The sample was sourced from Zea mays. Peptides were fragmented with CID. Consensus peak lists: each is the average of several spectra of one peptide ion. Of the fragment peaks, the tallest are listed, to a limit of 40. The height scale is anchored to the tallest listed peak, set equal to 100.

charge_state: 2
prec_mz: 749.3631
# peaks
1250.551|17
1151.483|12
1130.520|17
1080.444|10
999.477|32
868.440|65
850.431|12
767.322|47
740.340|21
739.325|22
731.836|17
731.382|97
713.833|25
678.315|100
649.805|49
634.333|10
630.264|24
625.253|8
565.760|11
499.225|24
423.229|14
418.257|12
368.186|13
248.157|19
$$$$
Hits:
  AAGPAMMHPSEAVTK - secure
Mods: none
Molecular formula: C63H104N18O20S2
Cleavages seen: 11 of 14
Order taken from the database: P4-A5, S10-E11, T14-K15
Labelled peaks:
- y2, 248.157
- b5, 368.186
- y4, 418.257
- b6, 499.225
- y10 2+, 565.760
- b7, 630.264
- y6, 634.333
- y12 2+, 649.805
- y13 2+, 678.315
- y14 2+, 713.833
- y7, 731.382
- a8, 739.325
- parent-H2O 2+, 740.340
- b8, 767.322
- y8-H2O, 850.431
- y8, 868.440
- y9, 999.477
- b11, 1080.444
- y10, 1130.520
- b12, 1151.483
- b13, 1250.551